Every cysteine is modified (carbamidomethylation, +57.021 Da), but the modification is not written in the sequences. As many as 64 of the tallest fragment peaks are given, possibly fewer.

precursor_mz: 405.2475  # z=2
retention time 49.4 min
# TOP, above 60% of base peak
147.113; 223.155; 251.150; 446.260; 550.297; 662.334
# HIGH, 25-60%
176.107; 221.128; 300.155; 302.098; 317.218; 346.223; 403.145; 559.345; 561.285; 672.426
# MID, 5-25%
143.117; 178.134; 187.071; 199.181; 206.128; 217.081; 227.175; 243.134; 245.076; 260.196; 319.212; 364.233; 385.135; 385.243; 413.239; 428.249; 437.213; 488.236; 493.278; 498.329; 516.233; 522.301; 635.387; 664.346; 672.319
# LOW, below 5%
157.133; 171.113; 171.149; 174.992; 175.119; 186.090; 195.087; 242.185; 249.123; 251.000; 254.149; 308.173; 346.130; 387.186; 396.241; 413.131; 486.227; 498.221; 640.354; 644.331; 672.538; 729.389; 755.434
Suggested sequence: HILEGLK, probability 85% / HLIEGIK, probability 10%
Mods: none | Monoisotopic mass: 808.4807 Da | Error: -0.3 ppm | Explained intensity: 59% | Precursor neutral mass: 808.480 Da | Order not shown by the fragments: none
Explained peaks (first sequence):
143.117 internal GL-CO
147.113 y1
171.113 internal GL
187.071 internal EG
199.181 internal IL-CO
223.155 a2
227.175 internal IL
242.185 y2-H2O
243.134 internal LE
251.150 b2
260.196 y2
300.155 internal LEG
317.218 y3
346.223 b3-H2O
364.233 b3
396.241 prec-H2O 2+
413.239 internal ILEG
428.249 y4-H2O
446.260 y4
493.278 b4
522.301 a5
550.297 b5
559.345 y5
672.426 y6

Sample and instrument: Sample details: organism: Bdellovibrio bacteriovorus; material: cells; extract: whole cell extract; method: Q Exactive, HCD, 120 min gradient. Proteins were digested with trypsin. These are HCD spectra.